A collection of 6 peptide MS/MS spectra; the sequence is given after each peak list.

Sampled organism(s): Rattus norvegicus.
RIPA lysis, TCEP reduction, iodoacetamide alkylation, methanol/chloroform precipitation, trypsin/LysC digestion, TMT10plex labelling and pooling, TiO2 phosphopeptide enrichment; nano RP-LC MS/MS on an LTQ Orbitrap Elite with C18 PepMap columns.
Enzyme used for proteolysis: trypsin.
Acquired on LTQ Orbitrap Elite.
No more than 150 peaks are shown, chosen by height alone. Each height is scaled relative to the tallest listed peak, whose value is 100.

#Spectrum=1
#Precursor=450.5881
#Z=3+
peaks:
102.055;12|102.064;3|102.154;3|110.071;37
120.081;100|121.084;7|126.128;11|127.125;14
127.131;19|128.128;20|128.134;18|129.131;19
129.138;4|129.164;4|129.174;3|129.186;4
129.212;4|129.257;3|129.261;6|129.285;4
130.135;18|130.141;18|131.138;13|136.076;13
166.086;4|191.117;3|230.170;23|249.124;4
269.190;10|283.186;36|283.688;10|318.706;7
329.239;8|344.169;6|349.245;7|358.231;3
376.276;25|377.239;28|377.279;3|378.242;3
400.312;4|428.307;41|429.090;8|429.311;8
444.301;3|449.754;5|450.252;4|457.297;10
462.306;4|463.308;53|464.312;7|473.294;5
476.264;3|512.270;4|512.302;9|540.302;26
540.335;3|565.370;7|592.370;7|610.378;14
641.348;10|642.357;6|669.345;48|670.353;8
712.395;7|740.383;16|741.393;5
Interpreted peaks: 102.06 [E immonium]; 120.08 [F immonium]; 121.08 [F immonium M+1]; 126.13 [reporter]; 127.13 [reporter]; 127.13 [reporter]; 128.13 [reporter]; 128.13 [reporter]; 129.13 [reporter]; 129.14 [reporter]; 130.14 [reporter]; 130.14 [reporter]; 131.14 [reporter]; 136.08 [Y immonium]; 230.17 [cleaved tag]; 349.25 [a1]; 376.28 [y1]; 377.24 [b1]; 377.28 [y1 M+1]; 378.24 [b1 M+1]; 463.31 [y2]; 464.31 [y2 M+1]; 540.30 [b2]; 592.37 [y3-H2O]; 610.38 [y3]; 641.35 [a3]; 642.36 [a3 M+1]; 669.35 [b3]; 670.35 [b3 M+1]; 740.38 [b4]; 741.39 [b4 M+1]
Candidate: [+229.1629]-FYEAFSK[+229.1629]
Chance of being right: 99%

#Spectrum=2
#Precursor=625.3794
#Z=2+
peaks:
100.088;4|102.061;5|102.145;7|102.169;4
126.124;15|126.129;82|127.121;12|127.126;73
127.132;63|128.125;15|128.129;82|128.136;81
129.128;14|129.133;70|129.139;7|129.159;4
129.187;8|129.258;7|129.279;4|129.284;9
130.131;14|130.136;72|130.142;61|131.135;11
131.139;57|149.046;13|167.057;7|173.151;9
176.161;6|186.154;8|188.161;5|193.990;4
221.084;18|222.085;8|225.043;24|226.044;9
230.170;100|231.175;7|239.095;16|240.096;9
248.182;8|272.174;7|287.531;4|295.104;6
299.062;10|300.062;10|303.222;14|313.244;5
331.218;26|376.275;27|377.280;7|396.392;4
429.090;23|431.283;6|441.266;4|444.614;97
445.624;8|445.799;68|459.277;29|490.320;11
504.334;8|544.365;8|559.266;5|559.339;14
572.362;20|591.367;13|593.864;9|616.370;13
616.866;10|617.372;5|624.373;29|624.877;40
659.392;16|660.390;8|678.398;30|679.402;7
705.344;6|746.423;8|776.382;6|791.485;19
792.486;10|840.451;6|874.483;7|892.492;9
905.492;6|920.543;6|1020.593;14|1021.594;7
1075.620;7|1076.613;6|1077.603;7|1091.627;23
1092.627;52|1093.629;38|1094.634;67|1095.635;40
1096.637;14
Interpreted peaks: 126.12 [reporter]; 126.13 [reporter]; 127.12 [reporter]; 127.13 [reporter]; 127.13 [reporter]; 128.13 [reporter]; 128.13 [reporter]; 128.14 [reporter]; 129.13 [reporter]; 129.13 [reporter]; 129.14 [reporter]; 130.13 [reporter]; 130.14 [reporter]; 130.14 [reporter]; 131.14 [reporter]; 131.14 [reporter]; 230.17 [cleaved tag]; 231.18 [cleaved tag M+1]; 303.22 [a1]; 331.22 [b1]; 376.28 [y1]; 377.28 [y1 M+1]; 431.28 [a2]; 441.27 [b2-H2O]; 459.28 [b2]; 504.33 [y2]; 544.37 [a3]; 572.36 [b3]; 591.37 [y3]; 616.37 [p-H2O^2+]; 616.87 [p-H2O^2+ M+1]; 617.37 [p-H2O^2+ M+2]; 659.39 [b4]; 660.39 [y4-H2O]; 678.40 [y4]; 679.40 [y4 M+1]; 746.42 [b5]; 791.49 [y5]; 792.49 [y5 M+1]; 874.48 [b6]
Candidate: [+229.1629]-TQLSSQK[+229.1629]
Chance of being right: 95%

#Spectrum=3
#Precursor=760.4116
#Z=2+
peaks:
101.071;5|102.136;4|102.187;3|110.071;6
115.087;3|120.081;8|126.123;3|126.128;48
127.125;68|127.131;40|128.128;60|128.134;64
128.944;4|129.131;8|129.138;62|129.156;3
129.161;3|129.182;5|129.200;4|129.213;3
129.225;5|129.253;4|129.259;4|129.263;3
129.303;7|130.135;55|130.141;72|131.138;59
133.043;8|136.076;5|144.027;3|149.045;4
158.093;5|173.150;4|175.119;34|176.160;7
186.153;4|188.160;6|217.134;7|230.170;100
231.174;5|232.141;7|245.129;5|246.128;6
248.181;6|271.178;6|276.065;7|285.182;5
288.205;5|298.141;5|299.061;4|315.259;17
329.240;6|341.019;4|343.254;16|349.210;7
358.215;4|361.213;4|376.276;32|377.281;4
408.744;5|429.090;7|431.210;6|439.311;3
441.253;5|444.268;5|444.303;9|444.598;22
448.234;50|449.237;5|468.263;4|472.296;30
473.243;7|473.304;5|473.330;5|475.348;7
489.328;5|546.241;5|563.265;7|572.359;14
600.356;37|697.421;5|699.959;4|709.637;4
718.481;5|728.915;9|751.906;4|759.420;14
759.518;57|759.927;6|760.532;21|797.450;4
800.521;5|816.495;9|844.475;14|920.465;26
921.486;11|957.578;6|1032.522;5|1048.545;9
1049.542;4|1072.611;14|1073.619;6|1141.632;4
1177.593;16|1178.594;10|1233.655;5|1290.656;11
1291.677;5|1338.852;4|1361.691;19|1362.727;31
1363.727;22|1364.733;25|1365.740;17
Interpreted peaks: 101.07 [Q immonium]; 120.08 [F immonium]; 126.12 [reporter]; 126.13 [reporter]; 127.13 [reporter]; 127.13 [reporter]; 128.13 [reporter]; 128.13 [reporter]; 129.13 [reporter]; 129.14 [reporter]; 130.14 [reporter]; 130.14 [reporter]; 131.14 [reporter]; 133.04 [C(cam) immonium]; 158.09 [y1-NH3]; 175.12 [y1]; 230.17 [cleaved tag]; 231.17 [cleaved tag M+1]; 271.18 [y2-NH3]; 288.21 [y2]; 315.26 [a1]; 343.25 [b1]; 358.22 [internal-PFI]; 431.21 [y3-NH3]; 444.30 [a2]; 448.23 [y3]; 449.24 [y3 M+1]; 472.30 [b2]; 473.24 [internal-PFID]; 473.30 [b2 M+1]; 546.24 [y4-NH3]; 563.27 [y4]; 572.36 [a3]; 600.36 [b3]; 751.91 [p-NH3^2+]; 844.48 [b5]; 920.47 [y7]
Candidate: [+229.1629]-LEQPFIDC[+57.0215]IR
Chance of being right: 99%

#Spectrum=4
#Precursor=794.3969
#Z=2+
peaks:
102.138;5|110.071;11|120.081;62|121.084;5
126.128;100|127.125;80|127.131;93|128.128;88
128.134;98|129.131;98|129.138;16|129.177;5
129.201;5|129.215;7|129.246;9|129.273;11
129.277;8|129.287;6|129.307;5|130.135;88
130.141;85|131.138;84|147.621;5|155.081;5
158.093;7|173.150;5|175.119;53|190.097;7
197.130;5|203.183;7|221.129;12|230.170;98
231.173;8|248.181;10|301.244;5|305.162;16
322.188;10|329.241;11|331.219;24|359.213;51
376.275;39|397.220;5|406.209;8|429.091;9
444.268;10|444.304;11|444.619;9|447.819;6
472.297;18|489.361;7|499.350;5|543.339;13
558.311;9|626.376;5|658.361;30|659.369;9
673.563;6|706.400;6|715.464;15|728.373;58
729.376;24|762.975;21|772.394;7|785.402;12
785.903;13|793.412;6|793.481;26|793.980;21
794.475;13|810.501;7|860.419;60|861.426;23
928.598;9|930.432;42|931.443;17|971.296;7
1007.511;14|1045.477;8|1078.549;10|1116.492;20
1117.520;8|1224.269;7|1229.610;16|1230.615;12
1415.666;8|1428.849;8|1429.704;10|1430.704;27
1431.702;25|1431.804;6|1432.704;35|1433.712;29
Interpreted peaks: 120.08 [F immonium]; 121.08 [F immonium M+1]; 126.13 [reporter]; 127.13 [reporter]; 127.13 [reporter]; 128.13 [reporter]; 128.13 [reporter]; 129.13 [reporter]; 129.14 [reporter]; 130.14 [reporter]; 130.14 [reporter]; 131.14 [reporter]; 158.09 [y1-NH3]; 175.12 [y1]; 230.17 [cleaved tag]; 231.17 [cleaved tag M+1]; 305.16 [y2-NH3]; 322.19 [y2]; 331.22 [a1]; 359.21 [b1]; 406.21 [y3-NH3]; 444.30 [a2]; 472.30 [b2]; 543.34 [b3]; 658.36 [b4]; 659.37 [b4 M+1]; 728.37 [y6]; 729.38 [y6 M+1]; 860.42 [b6]; 861.43 [b6 M+1]; 930.43 [y8]; 931.44 [y8 M+1]; 1116.49 [y10]
Candidate: [+229.1629]-ELADSDFASTFR
Chance of being right: 99%

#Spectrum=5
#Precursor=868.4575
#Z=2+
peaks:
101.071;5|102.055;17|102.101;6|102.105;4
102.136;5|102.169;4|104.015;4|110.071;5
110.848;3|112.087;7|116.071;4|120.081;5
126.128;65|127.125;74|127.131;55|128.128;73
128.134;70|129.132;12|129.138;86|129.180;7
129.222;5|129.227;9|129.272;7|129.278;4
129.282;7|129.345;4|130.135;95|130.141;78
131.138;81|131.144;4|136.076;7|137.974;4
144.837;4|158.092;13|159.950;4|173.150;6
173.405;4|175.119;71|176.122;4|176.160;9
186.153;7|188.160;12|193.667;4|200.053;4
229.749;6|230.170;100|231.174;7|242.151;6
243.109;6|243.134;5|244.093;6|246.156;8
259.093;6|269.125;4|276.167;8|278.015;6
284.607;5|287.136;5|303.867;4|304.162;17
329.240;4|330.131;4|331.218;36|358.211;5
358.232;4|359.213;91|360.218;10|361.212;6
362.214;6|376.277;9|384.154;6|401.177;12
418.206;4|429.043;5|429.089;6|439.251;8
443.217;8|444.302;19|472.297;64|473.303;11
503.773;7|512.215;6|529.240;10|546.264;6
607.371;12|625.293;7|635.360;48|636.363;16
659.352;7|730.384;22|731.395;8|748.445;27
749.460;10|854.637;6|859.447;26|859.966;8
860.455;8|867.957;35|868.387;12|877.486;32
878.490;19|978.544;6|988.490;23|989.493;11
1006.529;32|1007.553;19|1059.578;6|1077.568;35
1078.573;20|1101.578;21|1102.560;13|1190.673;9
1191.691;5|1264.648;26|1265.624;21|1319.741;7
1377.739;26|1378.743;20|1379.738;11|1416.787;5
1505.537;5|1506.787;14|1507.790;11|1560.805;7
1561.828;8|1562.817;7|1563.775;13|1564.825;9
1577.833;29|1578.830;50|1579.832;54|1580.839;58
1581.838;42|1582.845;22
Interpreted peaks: 101.07 [Q immonium]; 102.06 [E immonium]; 112.09 [R-NH3 immonium]; 126.13 [reporter]; 127.13 [reporter]; 127.13 [reporter]; 128.13 [reporter]; 128.13 [reporter]; 129.13 [reporter]; 129.14 [reporter]; 130.14 [reporter]; 130.14 [reporter]; 131.14 [reporter]; 131.14 [reporter]; 136.08 [Y immonium]; 158.09 [y1-NH3]; 175.12 [y1]; 176.12 [y1 M+1]; 230.17 [cleaved tag]; 231.17 [cleaved tag M+1]; 242.15 [internal-LQ]; 243.11 [internal-QN]; 243.13 [internal-LE]; 244.09 [internal-NE]; 259.09 [internal-EE]; 287.14 [y2-NH3]; 304.16 [y2]; 330.13 [internal-EEA]; 331.22 [a1]; 359.21 [b1]; 360.22 [b1 M+1]; 401.18 [y3-NH3]; 418.21 [y3]; 443.22 [internal-LEEA]; 444.30 [a2]; 472.30 [b2]; 473.30 [b2 M+1]; 529.24 [y4-NH3]; 546.26 [y4]; 607.37 [a3]; 635.36 [b3]; 636.36 [b3 M+1]; 659.35 [y5]; 730.38 [y6]; 748.45 [b4]; 859.45 [p-H2O^2+]; 877.49 [b5]; 878.49 [b5 M+1]; 1006.53 [b6]; 1077.57 [b7]; 1078.57 [b7 M+1]
Candidate: [+229.1629]-ELYLEEALQNER
Chance of being right: 99%

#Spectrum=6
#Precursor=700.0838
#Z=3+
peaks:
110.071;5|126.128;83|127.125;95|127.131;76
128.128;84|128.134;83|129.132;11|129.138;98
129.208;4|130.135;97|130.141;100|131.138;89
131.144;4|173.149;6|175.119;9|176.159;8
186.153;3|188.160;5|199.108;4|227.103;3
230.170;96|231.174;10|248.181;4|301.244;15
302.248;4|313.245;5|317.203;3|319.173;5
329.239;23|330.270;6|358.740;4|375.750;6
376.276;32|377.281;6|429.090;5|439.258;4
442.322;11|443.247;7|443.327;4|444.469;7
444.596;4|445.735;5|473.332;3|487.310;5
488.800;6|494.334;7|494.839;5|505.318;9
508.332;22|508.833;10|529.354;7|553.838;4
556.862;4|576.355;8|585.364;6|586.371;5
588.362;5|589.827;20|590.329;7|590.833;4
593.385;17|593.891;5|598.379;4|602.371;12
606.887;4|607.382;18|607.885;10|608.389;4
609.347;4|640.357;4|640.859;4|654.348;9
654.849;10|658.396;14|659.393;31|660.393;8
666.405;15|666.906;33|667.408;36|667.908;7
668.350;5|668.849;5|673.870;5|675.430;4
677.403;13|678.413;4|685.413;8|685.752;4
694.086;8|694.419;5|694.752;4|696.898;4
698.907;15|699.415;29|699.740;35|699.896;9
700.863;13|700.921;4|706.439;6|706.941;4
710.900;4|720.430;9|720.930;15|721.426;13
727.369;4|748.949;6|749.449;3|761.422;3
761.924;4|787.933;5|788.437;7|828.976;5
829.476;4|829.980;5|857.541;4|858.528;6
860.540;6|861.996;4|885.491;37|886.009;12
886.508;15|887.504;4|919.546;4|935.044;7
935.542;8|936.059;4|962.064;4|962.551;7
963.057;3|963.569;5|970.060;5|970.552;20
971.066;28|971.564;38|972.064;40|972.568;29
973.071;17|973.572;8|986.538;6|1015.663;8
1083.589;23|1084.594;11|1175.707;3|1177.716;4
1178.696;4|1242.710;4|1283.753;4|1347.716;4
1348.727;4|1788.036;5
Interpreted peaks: 126.13 [reporter]; 127.13 [reporter]; 127.13 [reporter]; 128.13 [reporter]; 128.13 [reporter]; 129.13 [reporter]; 129.14 [reporter]; 130.14 [reporter]; 130.14 [reporter]; 131.14 [reporter]; 131.14 [reporter]; 230.17 [cleaved tag]; 231.17 [cleaved tag M+1]; 301.24 [a1]; 302.25 [a1 M+1]; 329.24 [b1]; 376.28 [y1]; 377.28 [y1 M+1]; 442.32 [b2]; 443.25 [y6^2+]; 443.33 [b2 M+1]; 487.31 [y2-H2O]; 505.32 [y2]; 508.33 [b5^2+]; 508.83 [b5^2+ M+1]; 529.35 [b3]; 556.86 [b6^2+]; 598.38 [b7-H2O^2+]; 602.37 [y3]; 607.38 [b7^2+]; 607.89 [b7^2+ M+1]; 608.39 [b7^2+ M+2]; 658.40 [b4]; 659.39 [y4]; 660.39 [y4 M+1]; 685.41 [internal-EK[+229.1629]PT]; 694.09 [p-H2O^3+]; 694.42 [p-H2O^3+ M+1]; 694.75 [p-H2O^3+ M+2]; 720.43 [b9^2+]; 720.93 [y9^2+]; 721.43 [y9^2+ M+1]; 748.95 [b10^2+]; 749.45 [b10^2+ M+1]; 788.44 [y5]; 862.00 [b12^2+]; 885.49 [y6]; 986.54 [y7]; 1015.66 [b5]; 1083.59 [y8]; 1084.59 [y8 M+1]
Candidate: [+229.1629]-VLSEK[+229.1629]PTPEGPEK[+229.1629]
Chance of being right: 99%